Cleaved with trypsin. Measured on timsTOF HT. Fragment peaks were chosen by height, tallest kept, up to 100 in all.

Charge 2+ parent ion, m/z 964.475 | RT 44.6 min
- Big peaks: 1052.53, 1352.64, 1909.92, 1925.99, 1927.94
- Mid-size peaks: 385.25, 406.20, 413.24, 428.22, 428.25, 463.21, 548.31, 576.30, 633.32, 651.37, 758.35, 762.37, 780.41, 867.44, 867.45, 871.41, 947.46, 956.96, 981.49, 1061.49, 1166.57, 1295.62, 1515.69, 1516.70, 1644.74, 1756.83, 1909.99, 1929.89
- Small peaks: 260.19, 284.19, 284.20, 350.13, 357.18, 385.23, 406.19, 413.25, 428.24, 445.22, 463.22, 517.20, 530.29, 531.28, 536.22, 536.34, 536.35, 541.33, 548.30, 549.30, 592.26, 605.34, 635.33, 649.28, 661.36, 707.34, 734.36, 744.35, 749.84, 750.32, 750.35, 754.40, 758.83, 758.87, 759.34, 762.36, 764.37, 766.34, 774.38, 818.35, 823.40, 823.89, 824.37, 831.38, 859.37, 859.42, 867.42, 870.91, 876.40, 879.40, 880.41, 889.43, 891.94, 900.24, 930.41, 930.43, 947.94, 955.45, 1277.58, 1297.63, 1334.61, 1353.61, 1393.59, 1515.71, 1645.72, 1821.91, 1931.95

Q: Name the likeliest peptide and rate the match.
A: GILEYGENANSEDYIIK
Estimated probability: 0.99

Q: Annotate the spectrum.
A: 260.19 (y(2)) | 284.20 (b(3)) | 350.13 (internal EYG) | 385.25 (a(4)) | 406.19 (internal LEY) | 413.24 (b(4)) | 463.22 (internal LEYG) | 536.34 (y(4)) | 548.31 (a(5)) | 576.30 (b(5)) | 633.32 (b(6)) | 651.37 (y(5)) | 744.35 (b(7)-H2O) | 749.84 (y(13)-NH3++) | 750.35 (y(13)-NH3++ 13C) | 758.35 (y(13)++) | 762.37 (b(7)) | 780.41 (y(6)) | 859.37 (b(8)-NH3) | 867.44 (y(7)) | 870.91 (y(15)-NH3++) | 876.40 (b(8)) | 879.40 (y(15)++) | 930.43 (b(9)-NH3) | 947.46 (b(9)) | 955.45 (parent-H2O++) | 981.49 (y(8)) | 1052.53 (y(9)) | 1061.49 (b(10)) | 1166.57 (y(10)) | 1277.58 (b(12)) | 1295.62 (y(11)) | 1334.61 (y(12)-H2O) | 1352.64 (y(12)) | 1515.69 (y(13)) | 1516.70 (y(13) 13C) | 1644.74 (y(14)) | 1927.94 (parent)

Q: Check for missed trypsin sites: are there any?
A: None present.

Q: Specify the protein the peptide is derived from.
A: Uncharacterized protein (D1632_06415, A0A3M7L953), residues 95 to 111.

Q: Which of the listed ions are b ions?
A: b3, b4, b5, b6, b7, b8, b9, b10 and b12.

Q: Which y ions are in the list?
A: y2, y4, y5, y6, y7, y8, y9, y10, y11, y12, y13, y14 and y15.